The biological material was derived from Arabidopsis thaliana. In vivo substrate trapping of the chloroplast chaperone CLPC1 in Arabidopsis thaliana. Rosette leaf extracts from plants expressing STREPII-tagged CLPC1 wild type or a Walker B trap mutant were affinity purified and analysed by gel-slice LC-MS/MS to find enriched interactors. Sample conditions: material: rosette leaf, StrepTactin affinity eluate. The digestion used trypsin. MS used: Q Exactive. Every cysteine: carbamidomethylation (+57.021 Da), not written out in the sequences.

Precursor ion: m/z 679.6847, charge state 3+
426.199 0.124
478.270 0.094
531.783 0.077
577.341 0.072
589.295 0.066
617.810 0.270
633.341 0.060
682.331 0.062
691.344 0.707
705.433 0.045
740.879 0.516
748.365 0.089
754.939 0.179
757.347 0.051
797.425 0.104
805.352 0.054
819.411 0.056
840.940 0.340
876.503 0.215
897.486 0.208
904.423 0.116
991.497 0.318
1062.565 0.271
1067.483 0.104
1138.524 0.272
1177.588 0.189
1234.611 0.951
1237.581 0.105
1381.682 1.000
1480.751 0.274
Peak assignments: 426.199 = b4-H2O; 478.270 = y4; 531.783 = y10^2; 577.341 = y5; 589.295 = y11^2; 617.810 = y12^2; 682.331 = y13-H2O^2; 691.344 = y13^2; 705.433 = y6; 740.879 = y14^2; 797.425 = y15^2; 840.940 = y16^2; 876.503 = y8; 897.486 = y17^2; 1062.565 = y10; 1177.588 = y11; 1234.611 = y12; 1381.682 = y13; 1480.751 = y14
Call: DQISIVFGDADGNKVYAPK (99%)
Modifications: none
Bond coverage: 12 of 18
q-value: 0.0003
Stretches of unproven order: D1-Q2, A10-D11, G12-N13, Y16-K19